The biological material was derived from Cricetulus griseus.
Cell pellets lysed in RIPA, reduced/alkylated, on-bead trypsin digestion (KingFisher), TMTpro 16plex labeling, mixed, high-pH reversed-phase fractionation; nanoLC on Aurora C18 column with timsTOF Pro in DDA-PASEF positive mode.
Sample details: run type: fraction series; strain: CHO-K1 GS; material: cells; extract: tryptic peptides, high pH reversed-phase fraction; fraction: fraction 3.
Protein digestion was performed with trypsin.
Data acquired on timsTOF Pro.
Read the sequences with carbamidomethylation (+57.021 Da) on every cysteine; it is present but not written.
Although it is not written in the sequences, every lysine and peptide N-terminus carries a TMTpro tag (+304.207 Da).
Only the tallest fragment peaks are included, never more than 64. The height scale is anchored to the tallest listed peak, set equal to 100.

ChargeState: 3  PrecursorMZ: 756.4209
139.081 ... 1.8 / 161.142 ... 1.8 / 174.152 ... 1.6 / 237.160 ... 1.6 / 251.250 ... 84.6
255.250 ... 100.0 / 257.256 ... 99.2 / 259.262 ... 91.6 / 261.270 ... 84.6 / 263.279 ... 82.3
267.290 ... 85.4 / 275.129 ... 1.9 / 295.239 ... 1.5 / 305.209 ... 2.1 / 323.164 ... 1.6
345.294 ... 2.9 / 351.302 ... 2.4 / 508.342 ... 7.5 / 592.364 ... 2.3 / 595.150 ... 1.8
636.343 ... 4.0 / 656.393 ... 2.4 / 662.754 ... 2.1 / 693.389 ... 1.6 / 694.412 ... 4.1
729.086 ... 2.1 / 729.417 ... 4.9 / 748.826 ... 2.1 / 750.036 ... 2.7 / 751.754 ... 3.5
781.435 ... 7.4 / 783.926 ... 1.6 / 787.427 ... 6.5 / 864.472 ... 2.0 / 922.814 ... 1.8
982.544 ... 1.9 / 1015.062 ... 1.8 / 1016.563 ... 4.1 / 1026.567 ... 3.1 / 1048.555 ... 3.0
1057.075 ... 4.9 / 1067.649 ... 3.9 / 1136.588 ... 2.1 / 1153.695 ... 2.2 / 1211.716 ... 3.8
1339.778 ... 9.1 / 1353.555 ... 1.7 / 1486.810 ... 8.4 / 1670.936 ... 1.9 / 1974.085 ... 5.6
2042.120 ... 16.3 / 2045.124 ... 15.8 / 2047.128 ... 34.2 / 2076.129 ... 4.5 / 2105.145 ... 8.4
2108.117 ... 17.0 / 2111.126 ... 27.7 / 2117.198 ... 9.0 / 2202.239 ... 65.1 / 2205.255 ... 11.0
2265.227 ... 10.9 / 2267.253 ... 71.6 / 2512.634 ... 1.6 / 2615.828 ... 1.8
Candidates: {"KTTQSGQM(+15.99)SGEGK": "probable, 90%"}
Elemental formula: C76[13C]21H166N20[15N]6O32S | Error: -0.0 ppm | Matched intensity: 12% | Cleavages seen: 5 of 12 | Measured neutral mass: 2266.241 Da | Order taken from the database: K1-G6, G10-E11, G12-K13
Peak labels:
2267.253	p
1339.778	b7
1486.810	b8
508.342	y2
781.435	y5
787.427	b9(2+)
694.412	y4
1211.716	b6
1136.588	y9-64
864.472	y6-64